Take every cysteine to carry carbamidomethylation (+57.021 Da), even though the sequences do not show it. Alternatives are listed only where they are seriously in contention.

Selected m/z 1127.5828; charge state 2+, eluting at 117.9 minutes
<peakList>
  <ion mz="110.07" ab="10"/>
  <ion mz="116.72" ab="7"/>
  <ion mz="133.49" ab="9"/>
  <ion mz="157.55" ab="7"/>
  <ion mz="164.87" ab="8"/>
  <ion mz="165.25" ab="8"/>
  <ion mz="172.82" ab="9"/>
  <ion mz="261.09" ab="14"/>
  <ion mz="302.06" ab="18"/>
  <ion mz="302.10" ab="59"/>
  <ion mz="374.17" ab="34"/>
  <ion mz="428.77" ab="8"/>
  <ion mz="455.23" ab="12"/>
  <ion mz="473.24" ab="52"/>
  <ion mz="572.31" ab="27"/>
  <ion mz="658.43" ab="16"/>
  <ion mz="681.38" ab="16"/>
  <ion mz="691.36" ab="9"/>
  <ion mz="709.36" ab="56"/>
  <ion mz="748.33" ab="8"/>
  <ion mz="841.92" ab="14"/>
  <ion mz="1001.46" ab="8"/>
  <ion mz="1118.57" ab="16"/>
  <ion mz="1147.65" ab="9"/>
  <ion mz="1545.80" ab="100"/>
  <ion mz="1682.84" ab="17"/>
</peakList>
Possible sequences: {"EMIVVHPDADFLNDITGVLR": "90%"}
Mods: none; Theoretical neutral mass: 2253.1464 Da; Precursor error: +2.1 ppm; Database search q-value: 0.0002; Neutral mass: 2253.151 Da; Order not shown by the fragments: E1-M2, P7-D10, F11-D14, I15-R20
Marked peaks:
mz,ion
1545.80,y14
709.36,b6
473.24,b4
374.17,b3
572.31,b5
1682.84,y15
658.43,y6
1118.57,precursor-H2O^2
681.38,a6
261.09,b2
841.92,y15^2
455.23,b4-H2O
110.07,immonium H
1147.65,y10
691.36,b6-H2O

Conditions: The specimen is from Arabidopsis thaliana. Protease: trypsin. The fragmentation method was HCD, and the measurements were made on Q Exactive HF.